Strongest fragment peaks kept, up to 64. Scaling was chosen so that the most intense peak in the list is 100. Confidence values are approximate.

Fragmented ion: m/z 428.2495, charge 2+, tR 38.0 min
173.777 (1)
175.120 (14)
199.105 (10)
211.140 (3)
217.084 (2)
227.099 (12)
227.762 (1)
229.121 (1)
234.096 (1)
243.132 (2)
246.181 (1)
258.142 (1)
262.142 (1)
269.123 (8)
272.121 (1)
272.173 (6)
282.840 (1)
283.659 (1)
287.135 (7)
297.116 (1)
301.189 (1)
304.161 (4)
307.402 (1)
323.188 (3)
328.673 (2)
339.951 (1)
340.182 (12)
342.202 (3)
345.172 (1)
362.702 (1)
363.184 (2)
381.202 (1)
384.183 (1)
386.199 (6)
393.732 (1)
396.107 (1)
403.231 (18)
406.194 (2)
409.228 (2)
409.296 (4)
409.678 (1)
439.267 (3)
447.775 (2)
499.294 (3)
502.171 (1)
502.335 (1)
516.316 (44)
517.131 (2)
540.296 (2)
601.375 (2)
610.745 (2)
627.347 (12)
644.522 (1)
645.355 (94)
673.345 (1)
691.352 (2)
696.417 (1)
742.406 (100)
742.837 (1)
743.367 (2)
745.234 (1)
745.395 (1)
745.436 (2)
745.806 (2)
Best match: LPELVER
Reliability: 0.99
PTMs: none
Molecular formula: C38H66N10O12
Mass error: -2.0 ppm
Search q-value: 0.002
Stretches of unproven order: none
Labelled peaks: {"y(6)": 742.406, "y(5)": 645.355, "y(4)": 516.316, "y(3)": 403.231, "y(1)": 175.120, "b(3)": 340.182, "y(5)-H2O": 627.347, "y(2)-NH3": 287.135, "y(3)-NH3": 386.199, "y(2)": 304.161, "b(2)": 211.140, "y(4)-NH3": 499.294, "y(5)++": 323.188, "internal-ELV": 342.202, "internal-EL": 243.132, "y(6)-H2O++": 362.702}

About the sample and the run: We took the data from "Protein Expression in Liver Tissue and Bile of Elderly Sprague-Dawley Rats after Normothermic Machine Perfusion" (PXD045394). This one is from Rattus norvegicus. The sample: strain: Sprague-Dawley; material: liver tissue. Peptides were produced with trypsin as the protease. Run on impact II.